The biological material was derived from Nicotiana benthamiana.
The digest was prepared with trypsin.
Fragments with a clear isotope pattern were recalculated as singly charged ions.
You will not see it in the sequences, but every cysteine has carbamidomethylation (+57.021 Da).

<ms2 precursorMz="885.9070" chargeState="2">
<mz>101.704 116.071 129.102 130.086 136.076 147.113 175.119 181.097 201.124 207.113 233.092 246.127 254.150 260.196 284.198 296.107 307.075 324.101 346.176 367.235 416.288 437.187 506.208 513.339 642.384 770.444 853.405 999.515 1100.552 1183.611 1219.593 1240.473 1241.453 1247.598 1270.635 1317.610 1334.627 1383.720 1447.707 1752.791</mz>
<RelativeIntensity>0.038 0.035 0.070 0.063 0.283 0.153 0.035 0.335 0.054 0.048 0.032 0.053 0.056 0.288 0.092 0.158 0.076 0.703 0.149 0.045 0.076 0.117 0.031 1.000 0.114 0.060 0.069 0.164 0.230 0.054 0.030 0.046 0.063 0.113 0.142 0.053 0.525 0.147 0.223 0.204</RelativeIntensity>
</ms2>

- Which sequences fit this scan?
  YCLSM(+15.99)TDNQEPGVLK (almost certain, 99%)

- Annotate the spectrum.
  y1-H2O 129.102
y1-NH3 130.086
Y immonium 136.076
y1 147.113
int(LS) 201.124
int(PGV) 254.150
y2 260.196
a2 296.107
b2 324.101
int(PGVL) 367.235
y4 416.288
b3 437.187
b4-H2O 506.208
y5 513.339
y6 642.384
y7 770.444
y9 999.515
y10 1100.552
b10-H2O 1240.473
b10-NH3 1241.453
y11 1247.598
y12-CH4SO 1270.635
y12-NH3 1317.610
y12 1334.627
y13-CH4SO 1383.720
y13 1447.707

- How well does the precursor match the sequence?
  With a calculated m/z of 885.9055, the error comes to +1.7 ppm.